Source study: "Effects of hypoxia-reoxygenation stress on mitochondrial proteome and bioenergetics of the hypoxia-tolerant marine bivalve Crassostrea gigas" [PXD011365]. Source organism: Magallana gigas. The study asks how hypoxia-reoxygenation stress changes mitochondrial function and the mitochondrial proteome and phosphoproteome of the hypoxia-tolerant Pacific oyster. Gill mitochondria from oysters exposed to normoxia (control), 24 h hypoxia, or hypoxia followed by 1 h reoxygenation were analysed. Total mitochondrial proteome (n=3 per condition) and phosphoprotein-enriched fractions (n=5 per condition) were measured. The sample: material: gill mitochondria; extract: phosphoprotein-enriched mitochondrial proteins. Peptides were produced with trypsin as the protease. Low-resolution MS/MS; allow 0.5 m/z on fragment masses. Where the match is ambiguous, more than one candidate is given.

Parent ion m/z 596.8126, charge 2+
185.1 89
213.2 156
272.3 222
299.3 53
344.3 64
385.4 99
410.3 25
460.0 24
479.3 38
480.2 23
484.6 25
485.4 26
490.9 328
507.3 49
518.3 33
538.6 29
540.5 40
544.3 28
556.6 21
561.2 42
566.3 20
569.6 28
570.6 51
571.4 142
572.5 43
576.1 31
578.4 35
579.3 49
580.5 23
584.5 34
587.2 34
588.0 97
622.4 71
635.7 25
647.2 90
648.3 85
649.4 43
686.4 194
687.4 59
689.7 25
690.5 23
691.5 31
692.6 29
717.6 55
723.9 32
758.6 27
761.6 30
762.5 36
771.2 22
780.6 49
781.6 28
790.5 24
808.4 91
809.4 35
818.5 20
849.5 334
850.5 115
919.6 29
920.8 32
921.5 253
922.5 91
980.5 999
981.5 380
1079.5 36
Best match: IVMYDWLPR
Posterior probability: 0.99
Matched intensity: 74%
Annotation: 185.1 (a2) | 213.2 (b2) | 272.3 (y2) | 344.3 (b3) | 385.4 (y3) | 490.9 (y7++) | 507.3 (b4) | 571.4 (y4) | 572.5 (y4 M+1) | 588.0 (parent-H2O++) | 622.4 (b5) | 686.4 (y5) | 687.4 (y5 M+1) | 790.5 (b6-H2O) | 808.4 (b6) | 809.4 (b6 M+1) | 849.5 (y6) | 850.5 (y6 M+1) | 921.5 (b7) | 922.5 (b7 M+1) | 980.5 (y7) | 981.5 (y7 M+1) | 1079.5 (y8)